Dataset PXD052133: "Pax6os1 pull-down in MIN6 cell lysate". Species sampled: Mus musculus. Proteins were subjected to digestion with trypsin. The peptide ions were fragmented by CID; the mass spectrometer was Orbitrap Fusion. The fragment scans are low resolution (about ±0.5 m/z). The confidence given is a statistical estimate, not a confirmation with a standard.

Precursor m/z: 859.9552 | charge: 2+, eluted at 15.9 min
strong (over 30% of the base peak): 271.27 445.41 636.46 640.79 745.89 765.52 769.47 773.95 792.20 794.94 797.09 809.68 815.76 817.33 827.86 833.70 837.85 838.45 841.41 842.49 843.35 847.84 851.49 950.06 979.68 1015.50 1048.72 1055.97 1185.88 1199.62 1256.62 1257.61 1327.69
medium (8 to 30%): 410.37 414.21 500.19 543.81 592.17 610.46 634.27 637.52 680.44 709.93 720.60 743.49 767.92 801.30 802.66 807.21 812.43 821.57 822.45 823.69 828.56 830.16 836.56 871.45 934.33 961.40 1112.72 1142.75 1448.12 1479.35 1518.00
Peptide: K[Label:13C(6)15N(2)]ALAAGGYDVEK[Label:13C(6)15N(2)]NNSR[Label:13C(6)15N(4)] (prob. 0.99)
Molecular formula: C53[13C]18H117N15[15N]8O25
Mass error: +0.0 ppm
Intensity explained: 25%
Bonds covered: 10 of 15
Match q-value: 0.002
Residues the ladder does not order: A2-A4, D9-V10, N13-S15
What each peak is:
792.20 y(15)^2+
1327.69 y(12)
1256.62 y(11)
979.68 y(8)
1199.62 y(10)
1257.61 y(11) isotope
636.46 y(5)
765.52 y(6)
445.41 b(5)-H2O
1142.75 y(9)
500.19 y(4)
767.92 b(15)^2+
637.52 y(5) isotope
610.46 b(12)^2+